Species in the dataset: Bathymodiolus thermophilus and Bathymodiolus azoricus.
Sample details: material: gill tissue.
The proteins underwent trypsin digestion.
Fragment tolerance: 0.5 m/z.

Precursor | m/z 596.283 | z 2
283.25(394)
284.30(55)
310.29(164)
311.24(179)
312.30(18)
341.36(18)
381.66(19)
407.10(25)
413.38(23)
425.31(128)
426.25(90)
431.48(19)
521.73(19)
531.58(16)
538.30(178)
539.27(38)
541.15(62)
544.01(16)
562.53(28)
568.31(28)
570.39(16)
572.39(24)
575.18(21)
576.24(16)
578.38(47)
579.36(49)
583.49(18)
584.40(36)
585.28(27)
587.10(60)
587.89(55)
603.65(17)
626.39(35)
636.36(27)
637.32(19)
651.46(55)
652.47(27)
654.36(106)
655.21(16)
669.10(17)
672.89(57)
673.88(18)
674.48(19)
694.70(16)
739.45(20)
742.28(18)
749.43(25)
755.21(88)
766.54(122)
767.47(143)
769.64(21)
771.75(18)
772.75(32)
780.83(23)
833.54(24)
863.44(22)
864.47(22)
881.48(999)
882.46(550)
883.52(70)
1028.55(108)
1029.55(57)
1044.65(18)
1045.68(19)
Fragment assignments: 283.25 -> a2, 310.29 -> y2, 311.24 -> b2, 425.31 -> y3, 426.25 -> b3, 538.30 -> y4, 539.27 -> y4 iso1, 541.15 -> b4, 626.39 -> a5, 636.36 -> b5-H2O, 651.46 -> y5, 652.47 -> y5 iso1, 654.36 -> b5, 655.21 -> b5 iso1, 766.54 -> y6, 767.47 -> b6, 863.44 -> y7-H2O, 881.48 -> y7, 1028.55 -> y8, 1029.55 -> y8 iso1
First choice: YFDDIIDYK
Reliability: 99%
Mods: none
Molecular formula: C57H78N10O18
Calculated mass: 1190.5496 Da
Explained intensity: 63%
Stretches of unproven order: Y8-K9